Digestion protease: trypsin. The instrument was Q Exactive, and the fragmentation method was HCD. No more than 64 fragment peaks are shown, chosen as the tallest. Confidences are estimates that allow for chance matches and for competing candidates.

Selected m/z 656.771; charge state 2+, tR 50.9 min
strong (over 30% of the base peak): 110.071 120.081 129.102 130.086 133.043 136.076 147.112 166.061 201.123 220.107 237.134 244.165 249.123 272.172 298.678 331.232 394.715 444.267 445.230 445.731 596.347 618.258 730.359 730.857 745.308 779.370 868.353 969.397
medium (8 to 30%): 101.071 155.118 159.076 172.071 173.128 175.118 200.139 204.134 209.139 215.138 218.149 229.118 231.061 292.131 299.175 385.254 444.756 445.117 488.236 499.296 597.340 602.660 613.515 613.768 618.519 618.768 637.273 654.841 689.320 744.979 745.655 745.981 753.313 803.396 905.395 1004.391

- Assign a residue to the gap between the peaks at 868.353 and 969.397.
  The spacing comes out at 101.044. That corresponds to threonine (T), residue mass 101.048.

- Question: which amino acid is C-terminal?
  K (lysine).

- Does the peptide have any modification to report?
  Yes. To be listed: oxidation on M8 and carbamidomethylation on C9.

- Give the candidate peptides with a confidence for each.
  DDITDDIM[+15.9949]C[+57.0215]AK
Probability correct: 0.99

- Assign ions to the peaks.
  129.102 [y1-18], 130.086 [y1-17], 133.043 [Imm-C(cam)], 147.112 [y1], 200.139 [y2-18], 201.123 [y2-17], 218.149 [y2], 231.061 [b2], 868.353 [y7], 905.395 [y8-64], 969.397 [y8]

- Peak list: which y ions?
  y1, y2, y7 and y8.